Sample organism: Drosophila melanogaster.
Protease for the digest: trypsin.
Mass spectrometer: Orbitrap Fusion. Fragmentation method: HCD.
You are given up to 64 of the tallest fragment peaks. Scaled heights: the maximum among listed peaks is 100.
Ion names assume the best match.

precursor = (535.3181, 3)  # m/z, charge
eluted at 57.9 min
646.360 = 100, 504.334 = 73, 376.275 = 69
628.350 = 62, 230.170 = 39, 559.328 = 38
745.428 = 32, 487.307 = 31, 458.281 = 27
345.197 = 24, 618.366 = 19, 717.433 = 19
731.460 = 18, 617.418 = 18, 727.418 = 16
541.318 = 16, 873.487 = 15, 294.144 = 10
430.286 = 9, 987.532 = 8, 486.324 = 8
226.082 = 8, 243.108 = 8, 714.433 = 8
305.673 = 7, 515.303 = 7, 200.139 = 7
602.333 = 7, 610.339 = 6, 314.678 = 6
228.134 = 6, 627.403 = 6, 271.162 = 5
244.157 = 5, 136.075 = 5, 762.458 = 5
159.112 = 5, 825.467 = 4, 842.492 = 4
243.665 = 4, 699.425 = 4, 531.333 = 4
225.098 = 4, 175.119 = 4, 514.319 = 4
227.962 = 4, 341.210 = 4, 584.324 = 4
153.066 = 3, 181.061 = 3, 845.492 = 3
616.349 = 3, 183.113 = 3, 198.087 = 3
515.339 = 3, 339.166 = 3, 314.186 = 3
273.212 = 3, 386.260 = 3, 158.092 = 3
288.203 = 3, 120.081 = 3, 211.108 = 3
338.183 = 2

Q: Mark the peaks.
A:
  376.275 y(1) +K[TMT6plex]
  504.334 y(2) +Q
  617.418 y(3) +L
  731.460 y(4) +N
  345.197 b(1) +[TMT6plex]-D
  458.281 b(2) +L
  559.328 b(3) +T
  646.360 b(4) +S
  745.428 b(5) +V
  873.487 b(6) +Q
  987.532 b(7) +N
  486.324 y(2)-H2O
  487.307 y(2)-NH3
  244.157 y(2)-NH3^2+
  714.433 y(4)-NH3
  842.492 y(5)-NH3
  541.318 b(3)-H2O
  628.350 b(4)-H2O
  727.418 b(5)-H2O
  430.286 a(2)
  531.333 a(3)
  618.366 a(4)
  717.433 a(5)
  845.492 a(6)
  200.139 int. VQ-CO
  228.134 int. VQ
  243.108 int. QN
  230.170 intact tag

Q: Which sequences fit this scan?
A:
1) [TMT6plex]-DLTSVQNLQK[TMT6plex] | 99%

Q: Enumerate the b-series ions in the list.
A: b1, b2, b3, b4, b5, b6 and b7.